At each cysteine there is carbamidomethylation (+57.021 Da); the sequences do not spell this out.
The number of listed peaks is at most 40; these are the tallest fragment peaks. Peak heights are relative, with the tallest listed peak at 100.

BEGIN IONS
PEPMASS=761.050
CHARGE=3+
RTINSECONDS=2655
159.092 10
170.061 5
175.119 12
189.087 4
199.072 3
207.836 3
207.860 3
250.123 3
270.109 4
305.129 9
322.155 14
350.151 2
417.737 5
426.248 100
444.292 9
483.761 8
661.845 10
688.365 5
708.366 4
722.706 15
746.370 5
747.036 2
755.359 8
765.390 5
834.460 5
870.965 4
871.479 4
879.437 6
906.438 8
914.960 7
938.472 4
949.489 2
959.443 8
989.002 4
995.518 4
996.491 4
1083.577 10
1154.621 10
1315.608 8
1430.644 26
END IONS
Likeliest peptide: DTATGERLDNLEDPYRLFR
Probability: 0.60
Runners-up: none in contention
Observed mass: 2280.128 Da
Labelled peaks:
ion	m/z
y1	175.119
a2	189.087
b2-H2O	199.072
b3-H2O	270.109
y6-NH3++	417.737
y6++	426.248
y7++	483.761
y10++	661.845
y18+++	722.706
y6-NH3	834.460
y15-NH3++	938.472
y7-NH3	949.489
b9	959.443
y16-NH3++	989.002
b12	1315.608
b13	1430.644

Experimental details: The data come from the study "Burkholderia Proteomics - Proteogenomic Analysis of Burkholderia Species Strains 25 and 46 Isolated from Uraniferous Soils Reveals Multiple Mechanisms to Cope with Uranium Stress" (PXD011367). Species: Burkholderia sp. H5.7(2011). Conditions of this sample: strain: SRS-46; genome: SAMN08567954; material: cells; treatment: uranyl nitrate; dose: 1000 µM uranium; time: 1 day; medium: 4 M medium with 0.04% yeast extract. Digest: trypsin. The spectra were recorded on Q Exactive.